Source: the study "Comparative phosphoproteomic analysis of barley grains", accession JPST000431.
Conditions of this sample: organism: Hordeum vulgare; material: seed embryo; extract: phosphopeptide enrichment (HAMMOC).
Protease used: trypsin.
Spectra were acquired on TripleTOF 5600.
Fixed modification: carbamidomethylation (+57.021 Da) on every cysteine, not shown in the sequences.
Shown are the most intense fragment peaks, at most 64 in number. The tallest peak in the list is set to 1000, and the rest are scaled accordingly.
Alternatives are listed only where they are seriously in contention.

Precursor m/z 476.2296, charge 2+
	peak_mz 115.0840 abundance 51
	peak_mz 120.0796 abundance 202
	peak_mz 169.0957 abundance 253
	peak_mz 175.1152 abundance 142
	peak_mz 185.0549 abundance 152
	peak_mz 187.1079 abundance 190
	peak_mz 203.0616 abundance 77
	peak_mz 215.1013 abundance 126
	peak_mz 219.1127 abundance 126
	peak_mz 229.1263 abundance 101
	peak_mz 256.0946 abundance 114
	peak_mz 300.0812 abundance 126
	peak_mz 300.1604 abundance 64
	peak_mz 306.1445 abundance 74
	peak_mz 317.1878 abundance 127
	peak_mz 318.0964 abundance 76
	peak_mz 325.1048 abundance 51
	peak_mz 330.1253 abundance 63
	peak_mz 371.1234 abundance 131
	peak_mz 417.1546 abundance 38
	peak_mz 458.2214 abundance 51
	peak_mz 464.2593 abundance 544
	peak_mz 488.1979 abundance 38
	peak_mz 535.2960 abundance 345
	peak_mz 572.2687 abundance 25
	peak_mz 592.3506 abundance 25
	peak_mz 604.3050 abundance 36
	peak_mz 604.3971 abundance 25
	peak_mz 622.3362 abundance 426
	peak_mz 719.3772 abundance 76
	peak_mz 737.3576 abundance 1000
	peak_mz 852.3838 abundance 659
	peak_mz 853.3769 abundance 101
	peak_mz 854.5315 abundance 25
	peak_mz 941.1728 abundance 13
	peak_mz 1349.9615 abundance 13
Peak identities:
120.0796	Imm-F
187.1079	a2
215.1013	b2
219.1127	int(AF)
229.1263	y2-NH3
306.1445	int(SAF)
317.1878	y3
330.1253	b3
417.1546	b4
464.2593	y4
488.1979	b5
535.2960	y5
622.3362	y6
737.3576	y7
852.3838	y8
Suggested sequence: VDDSAFAAR
Conf.: secure, 99%
Other possibilities: none found
Modifications: none; Molecular formula: C40H62N12O15; Share of listed intensity explained: 71%; Bonds covered: 6 of 8; Residues whose order the peaks leave open: A7-R9